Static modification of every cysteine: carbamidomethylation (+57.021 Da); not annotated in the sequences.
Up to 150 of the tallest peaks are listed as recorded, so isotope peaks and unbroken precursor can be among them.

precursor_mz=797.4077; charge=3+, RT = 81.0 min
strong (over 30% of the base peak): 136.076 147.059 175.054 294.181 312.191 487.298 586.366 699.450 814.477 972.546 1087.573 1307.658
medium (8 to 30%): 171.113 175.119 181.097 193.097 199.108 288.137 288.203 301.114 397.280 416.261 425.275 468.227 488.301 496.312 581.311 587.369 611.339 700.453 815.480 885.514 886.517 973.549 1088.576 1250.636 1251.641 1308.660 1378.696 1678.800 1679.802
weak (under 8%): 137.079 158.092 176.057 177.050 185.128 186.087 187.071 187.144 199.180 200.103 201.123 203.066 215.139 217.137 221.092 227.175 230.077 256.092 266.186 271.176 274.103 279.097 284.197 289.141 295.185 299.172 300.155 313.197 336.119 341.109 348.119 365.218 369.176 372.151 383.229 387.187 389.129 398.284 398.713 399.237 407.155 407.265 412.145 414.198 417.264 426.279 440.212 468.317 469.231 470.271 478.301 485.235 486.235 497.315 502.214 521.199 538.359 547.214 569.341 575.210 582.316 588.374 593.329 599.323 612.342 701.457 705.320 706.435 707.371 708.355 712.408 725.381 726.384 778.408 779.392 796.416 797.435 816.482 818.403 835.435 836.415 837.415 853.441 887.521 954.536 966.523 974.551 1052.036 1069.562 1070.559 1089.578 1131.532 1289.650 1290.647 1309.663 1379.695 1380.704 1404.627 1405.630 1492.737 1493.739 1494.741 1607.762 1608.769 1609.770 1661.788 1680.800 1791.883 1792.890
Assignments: 175.119 y1 +R; 288.203 y2 +L; 416.261 y3 +Q; 487.298 y4 +A; 586.366 y5 +V; 699.450 y6 +L; 814.477 y7 +D; 885.514 y8 +A; 972.546 y9 +S; 1087.573 y10 +D; 1250.636 y11 +Y; 1307.658 y12 +G; 1378.696 y13 +A; 1492.737 y14 +N; 1607.762 y15 +D; 1678.800 y16 +A; 1791.883 y17 +I; 1052.036 y20 2+ +PTI; 175.054 b1 +[Carbamyl]-M; 288.137 b2 +L; 599.323 b5 +PTI; 712.408 b6 +I; 158.092 y1-NH3; 271.176 y2-NH3; 399.237 y3-NH3; 470.271 y4-NH3; 569.341 y5-NH3; 954.536 y9-H2O; 1069.562 y10-H2O; 1289.650 y12-H2O; 1661.788 y16-NH3; 468.227 b4-H2O; 581.311 b5-H2O; 147.059 a1; 171.113 internal-VA; 181.097 internal-PT-H2O; 185.128 internal-IA; 186.087 internal-NA; 187.071 internal-AD; 187.144 internal-TI-CO; 193.097 internal-GY-CO; 199.108 internal-PT; 199.180 internal-II-CO; 200.103 internal-AQ; 203.066 internal-DS; 215.139 internal-TI; 221.092 internal-GY; 227.175 internal-II; 230.077 internal-DN; 256.092 internal-DSA-H2O; 274.103 internal-DSA; 279.097 internal-YD; 284.197 internal-LVA; 294.181 internal-LPT-H2O; 299.172 internal-VAQ; 300.155 internal-IAD; 301.114 internal-ADN; 312.191 internal-LPT; 336.119 internal-GYD; 372.151 internal-ADNA; 387.187 internal-SADL; 389.129 internal-DSAD; 407.155 internal-AGYD; 414.198 internal-IADN; 425.275 internal-LPTI; 496.312 internal-PTIIA; 611.339 internal-PTIIAD; 136.076 imm. Y; 137.079 imm. Y iso1; 176.057 b1 iso1; 289.141 b2 iso1; 295.185 internal-LPT-H2O iso1; 313.197 internal-LPT iso1; 417.264 y3 iso1; 426.279 internal-LPTI iso1; 469.231 b4-H2O iso1; 488.301 y4 iso1; 497.315 internal-PTIIA iso1; 582.316 b5-H2O iso1; 587.369 y5 iso1; 588.374 y5 iso2; 612.342 internal-PTIIAD iso1; 700.453 y6 iso1; 701.457 y6 iso2; 815.480 y7 iso1; 816.482 y7 iso2; 886.517 y8 iso1; 887.521 y8 iso2; 973.549 y9 iso1; 974.551 y9 iso2; 1070.559 y10-H2O iso1; 1088.576 y10 iso1; 1089.578 y10 iso2; 1251.641 y11 iso1; 1290.647 y12-H2O iso1; 1308.660 y12 iso1; 1309.663 y12 iso2; 1379.695 y13 iso1; 1380.704 y13 iso2; 1493.739 y14 iso1; 1494.741 y14 iso2; 1608.769 y15 iso1; 1609.770 y15 iso2; 1679.802 y16 iso1; 1680.800 y16 iso2; 1792.890 y17 iso1
Putative peptide: [Carbamyl]-MLPTIIADNAGYDSADLVAQLR
Confidence: confident
Runners-up: none
PTMs: carbamylation on the N-terminus
Elemental formula: C103H168N28O35S
Monoisotopic mass: 2389.1948 Da
Explained intensity: 89%
Bond coverage: 19 of 21
Protein: T-complex protein 1 subunit beta (CCT2, P78371)
Protein positions: 445-466
Precursor neutral mass: 2389.201 Da

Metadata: Taxon: Homo sapiens. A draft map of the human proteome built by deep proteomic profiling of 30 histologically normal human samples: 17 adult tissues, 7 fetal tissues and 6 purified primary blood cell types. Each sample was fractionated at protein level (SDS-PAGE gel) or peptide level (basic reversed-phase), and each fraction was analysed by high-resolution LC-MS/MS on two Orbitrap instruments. Sample conditions: clinical group: histologically normal; time: adult; material: CD4+ T cells; extract: basic reversed-phase peptide fractionation; method: basic reversed-phase fractionation, LTQ Orbitrap Elite; fraction: 15. The proteins underwent trypsin digestion. The method of fragmentation was HCD.